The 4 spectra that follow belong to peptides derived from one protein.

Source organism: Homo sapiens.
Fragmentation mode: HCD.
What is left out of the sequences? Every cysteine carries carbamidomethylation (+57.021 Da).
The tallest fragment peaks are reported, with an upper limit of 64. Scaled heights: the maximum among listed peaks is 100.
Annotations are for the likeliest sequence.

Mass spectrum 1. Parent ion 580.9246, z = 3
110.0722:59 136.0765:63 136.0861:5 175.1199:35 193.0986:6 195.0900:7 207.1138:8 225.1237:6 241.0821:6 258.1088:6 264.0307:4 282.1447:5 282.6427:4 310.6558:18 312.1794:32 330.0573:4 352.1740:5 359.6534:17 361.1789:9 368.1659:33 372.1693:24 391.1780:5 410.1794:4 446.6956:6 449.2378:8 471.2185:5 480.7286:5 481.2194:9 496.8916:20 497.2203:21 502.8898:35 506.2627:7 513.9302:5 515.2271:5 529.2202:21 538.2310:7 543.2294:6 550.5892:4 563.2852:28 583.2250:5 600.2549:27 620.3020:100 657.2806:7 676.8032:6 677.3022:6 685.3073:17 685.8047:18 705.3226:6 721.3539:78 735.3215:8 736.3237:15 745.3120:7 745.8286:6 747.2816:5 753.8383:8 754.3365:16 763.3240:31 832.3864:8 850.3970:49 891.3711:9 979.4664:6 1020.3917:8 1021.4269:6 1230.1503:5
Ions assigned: [(620.3020, "y6"), (721.3539, "y7"), (136.0765, "imm(Y)"), (110.0722, "imm(H)"), (850.3970, "y8"), (175.1199, "y1"), (502.8898, "y14³⁺"), (312.1794, "y2"), (763.3240, "b7"), (563.2852, "y5"), (600.2549, "b6"), (372.1693, "b3"), (310.6558, "y6²⁺"), (685.8047, "y13²⁺ 13C"), (685.3073, "y13²⁺"), (481.2194, "y9-NH3²⁺"), (891.3711, "b8"), (361.1789, "y7²⁺"), (735.3215, "a7"), (207.1138, "a2"), (832.3864, "y8-H2O"), (753.8383, "y14²⁺"), (449.2378, "y3"), (745.3120, "b7-H2O"), (506.2627, "y4"), (195.0900, "HG internal"), (543.2294, "b5"), (258.1088, "QE internal"), (225.1237, "y3²⁺"), (480.7286, "y9-H2O²⁺"), (352.1740, "y7-H2O²⁺"), (583.2250, "b6-NH3"), (282.1447, "y5²⁺")]
Peptide call: YAHGNGYQETGGGHHR
Probability: 0.90
Not ruled out: nothing close

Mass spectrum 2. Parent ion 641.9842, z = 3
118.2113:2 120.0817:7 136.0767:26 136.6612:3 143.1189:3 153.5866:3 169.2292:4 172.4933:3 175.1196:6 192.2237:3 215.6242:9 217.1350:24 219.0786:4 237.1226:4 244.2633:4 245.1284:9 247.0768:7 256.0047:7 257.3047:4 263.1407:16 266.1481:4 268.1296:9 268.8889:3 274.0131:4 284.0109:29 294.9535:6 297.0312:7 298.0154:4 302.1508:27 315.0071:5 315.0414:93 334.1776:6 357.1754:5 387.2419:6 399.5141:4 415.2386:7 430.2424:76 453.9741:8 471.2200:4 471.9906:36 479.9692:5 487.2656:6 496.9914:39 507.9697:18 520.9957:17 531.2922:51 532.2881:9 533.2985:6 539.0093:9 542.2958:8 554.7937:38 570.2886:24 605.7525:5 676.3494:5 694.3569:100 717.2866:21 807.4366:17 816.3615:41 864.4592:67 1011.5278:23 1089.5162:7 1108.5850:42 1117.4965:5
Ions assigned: [(694.3569, "y6"), (430.2424, "y4"), (864.4592, "y8"), (531.2922, "y5"), (1108.5850, "y10"), (816.3615, "b9"), (554.7937, "y10²⁺"), (302.1508, "PFG internal"), (136.0767, "imm(Y)"), (1011.5278, "y9"), (717.2866, "b8"), (807.4366, "y7"), (215.6242, "y4²⁺"), (245.1284, "y2-NH3"), (247.0768, "b2"), (120.0817, "imm(F)"), (334.1776, "GLY internal"), (175.1196, "y1"), (676.3494, "y6-H2O"), (1117.4965, "b12"), (357.1754, "PSTA internal"), (266.1481, "y5²⁺"), (471.2200, "PSTAGG internal"), (219.0786, "a2")]
Peptide call: MDPSTAGGVPFGLYTPASR
Probability: 0.99
Not ruled out: nothing close

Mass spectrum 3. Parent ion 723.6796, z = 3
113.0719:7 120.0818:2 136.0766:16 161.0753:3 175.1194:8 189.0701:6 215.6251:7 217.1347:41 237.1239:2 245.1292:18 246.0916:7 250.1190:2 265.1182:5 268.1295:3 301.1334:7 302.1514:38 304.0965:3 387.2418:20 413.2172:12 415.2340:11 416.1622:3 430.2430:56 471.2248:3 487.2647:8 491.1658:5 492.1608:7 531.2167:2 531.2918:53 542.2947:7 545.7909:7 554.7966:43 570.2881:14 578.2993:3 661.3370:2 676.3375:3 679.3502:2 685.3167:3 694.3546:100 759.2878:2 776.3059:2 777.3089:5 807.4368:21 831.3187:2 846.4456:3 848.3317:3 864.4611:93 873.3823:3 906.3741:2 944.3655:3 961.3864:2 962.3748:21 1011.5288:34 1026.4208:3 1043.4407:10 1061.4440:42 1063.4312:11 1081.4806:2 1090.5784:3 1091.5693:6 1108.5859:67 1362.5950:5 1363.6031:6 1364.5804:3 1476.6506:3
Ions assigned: [(694.3546, "y6"), (864.4611, "y8"), (1108.5859, "y10"), (430.2430, "y4"), (531.2918, "y5"), (554.7966, "y10²⁺"), (1061.4440, "b12"), (217.1347, "PF-CO internal"), (302.1514, "PFG internal"), (1011.5288, "y9"), (962.3748, "b11"), (807.4368, "y7"), (245.1292, "PF internal"), (136.0766, "imm(Y)"), (413.2172, "y4-NH3"), (415.2340, "PFGL internal"), (1043.4407, "b12-H2O"), (175.1194, "y1"), (492.1608, "b5"), (246.0916, "b3"), (215.6251, "y4²⁺"), (545.7909, "y10-H2O²⁺"), (189.0701, "b2"), (1363.6031, "b15 13C"), (1362.5950, "b15"), (265.1182, "YT internal"), (161.0753, "a2"), (1090.5784, "y10-H2O"), (471.2248, "PSTAGG internal"), (944.3655, "b11-H2O"), (578.2993, "PFGLY internal"), (846.4456, "y8-H2O"), (304.0965, "GMD internal"), (848.3317, "b9"), (120.0818, "imm(F)"), (237.1239, "YT-CO internal"), (759.2878, "b8-H2O"), (679.3502, "PFGLYT internal")]
Peptide call: GMGMDPSTAGGVPFGLYTPASR
Probability: 0.99
Not ruled out: nothing close

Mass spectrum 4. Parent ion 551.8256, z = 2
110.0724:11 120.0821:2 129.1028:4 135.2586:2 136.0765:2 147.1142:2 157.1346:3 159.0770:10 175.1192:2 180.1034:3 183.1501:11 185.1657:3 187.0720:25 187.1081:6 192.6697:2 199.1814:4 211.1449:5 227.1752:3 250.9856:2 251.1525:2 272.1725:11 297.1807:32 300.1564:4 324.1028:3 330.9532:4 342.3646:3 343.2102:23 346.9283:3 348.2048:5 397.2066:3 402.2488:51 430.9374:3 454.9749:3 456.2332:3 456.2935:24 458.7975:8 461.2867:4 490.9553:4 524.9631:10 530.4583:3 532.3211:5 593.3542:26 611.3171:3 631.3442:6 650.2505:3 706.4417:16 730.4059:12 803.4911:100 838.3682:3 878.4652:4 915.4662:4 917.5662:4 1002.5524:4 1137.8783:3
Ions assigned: [(803.4911, "y7"), (402.2488, "y7²⁺"), (297.1807, "y5²⁺"), (593.3542, "y5"), (187.0720, "b2"), (456.2935, "y4"), (343.2102, "y3"), (706.4417, "y6"), (272.1725, "y2"), (110.0724, "imm(H)"), (183.1501, "LP-CO internal"), (159.0770, "a2"), (211.1449, "LP internal"), (348.2048, "PLH internal"), (300.1564, "b3"), (461.2867, "LPLH internal"), (397.2066, "b4"), (251.1525, "LH internal"), (175.1192, "y1")]
Peptide call: DALPLHIAPR
Probability: 0.99
Not ruled out: nothing close

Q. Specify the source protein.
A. E3 ubiquitin-protein ligase ZNRF1 (ZNRF1, Q8ND25).

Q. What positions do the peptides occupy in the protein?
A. GMGMDPSTAGGVPFGLYTPASR (56-77), MDPSTAGGVPFGLYTPASR (59-77), YAHGNGYQETGGGHHR (97-112), DALPLHIAPR (126-135).

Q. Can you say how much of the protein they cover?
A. In residues: 48 of 227, or 21%.